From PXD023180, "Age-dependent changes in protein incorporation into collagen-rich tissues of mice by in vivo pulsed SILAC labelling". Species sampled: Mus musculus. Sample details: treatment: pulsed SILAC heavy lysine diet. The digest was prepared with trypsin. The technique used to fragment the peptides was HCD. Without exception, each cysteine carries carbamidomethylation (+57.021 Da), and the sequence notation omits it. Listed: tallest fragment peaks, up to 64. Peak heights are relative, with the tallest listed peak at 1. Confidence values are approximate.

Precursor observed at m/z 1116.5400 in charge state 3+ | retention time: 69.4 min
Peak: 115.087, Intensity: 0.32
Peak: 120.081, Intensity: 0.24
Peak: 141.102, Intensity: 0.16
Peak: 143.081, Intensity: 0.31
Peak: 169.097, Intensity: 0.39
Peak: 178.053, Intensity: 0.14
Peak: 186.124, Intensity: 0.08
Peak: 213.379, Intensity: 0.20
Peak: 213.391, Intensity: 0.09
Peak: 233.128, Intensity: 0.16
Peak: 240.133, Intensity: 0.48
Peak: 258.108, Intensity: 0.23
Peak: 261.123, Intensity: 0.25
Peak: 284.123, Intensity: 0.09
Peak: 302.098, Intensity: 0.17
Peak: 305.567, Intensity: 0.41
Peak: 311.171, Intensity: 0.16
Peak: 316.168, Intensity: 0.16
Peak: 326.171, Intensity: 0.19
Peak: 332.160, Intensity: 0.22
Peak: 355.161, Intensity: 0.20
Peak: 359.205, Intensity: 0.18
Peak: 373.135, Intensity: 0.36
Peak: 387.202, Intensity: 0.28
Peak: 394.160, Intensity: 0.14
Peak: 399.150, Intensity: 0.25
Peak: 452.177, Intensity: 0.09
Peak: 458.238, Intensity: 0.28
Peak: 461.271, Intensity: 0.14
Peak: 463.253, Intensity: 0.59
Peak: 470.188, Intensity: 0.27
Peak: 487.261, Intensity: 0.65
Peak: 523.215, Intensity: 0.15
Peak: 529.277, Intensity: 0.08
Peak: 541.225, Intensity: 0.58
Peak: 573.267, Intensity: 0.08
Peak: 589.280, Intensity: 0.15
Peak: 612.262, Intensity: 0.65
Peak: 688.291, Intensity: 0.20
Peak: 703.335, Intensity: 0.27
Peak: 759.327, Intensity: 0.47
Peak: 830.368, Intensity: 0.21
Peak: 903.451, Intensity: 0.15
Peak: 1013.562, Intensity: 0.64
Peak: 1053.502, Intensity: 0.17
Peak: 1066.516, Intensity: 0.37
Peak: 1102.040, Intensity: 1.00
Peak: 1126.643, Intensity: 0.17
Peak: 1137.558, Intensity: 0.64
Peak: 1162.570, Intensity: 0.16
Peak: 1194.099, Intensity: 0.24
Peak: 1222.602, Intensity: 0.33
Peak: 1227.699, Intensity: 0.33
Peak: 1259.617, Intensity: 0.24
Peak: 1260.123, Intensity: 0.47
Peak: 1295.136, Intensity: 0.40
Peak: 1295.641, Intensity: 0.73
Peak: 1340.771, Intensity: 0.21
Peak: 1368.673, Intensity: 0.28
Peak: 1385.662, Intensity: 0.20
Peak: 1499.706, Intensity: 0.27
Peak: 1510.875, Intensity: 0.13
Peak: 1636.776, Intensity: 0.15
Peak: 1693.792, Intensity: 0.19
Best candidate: AADDPAAFAMLAPLDALGHNYGVYTVTDQSPR
Posterior probability: 0.99
Other contenders: n/a
Mods: none; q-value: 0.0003; Protein's organism: Mus musculus; Order not fixed by the main ion series: L14-L17, G22-V23, T25-V26, T27-D28, S30-R32
Annotation: a2 115.087 | immonium F 120.081 | internal PA-CO 141.102 | b2 143.081 | internal PA 169.097 | internal PAA 240.133 | b3 258.108 | internal DPA 284.123 | internal ADD 302.098 | internal AML 316.168 | internal PLD 326.171 | internal DPAA 355.161 | y3 359.205 | b4 373.135 | internal PAAF 387.202 | internal ADDP 399.150 | b5-H2O 452.177 | internal PAAFA 458.238 | internal VYTV 463.253 | b5 470.188 | y4 487.261 | b6-H2O 523.215 | b6 541.225 | internal PAAFAM 589.280 | b7 612.262 | y6 703.335 | b8 759.327 | b9 830.368 | y8 903.451 | y19 2+ 1053.502 | y9 1066.516 | y20 2+ 1102.040 | y21 2+ 1137.558 | y22 2+ 1194.099 | y11 1222.602 | y23 2+ 1259.617 | y23 2+ isotope 1260.123 | y24 2+ 1295.136 | y24 2+ isotope 1295.641 | y25 2+ 1368.673 | y12 1385.662 | y13 1499.706 | y14 1636.776 | y15 1693.792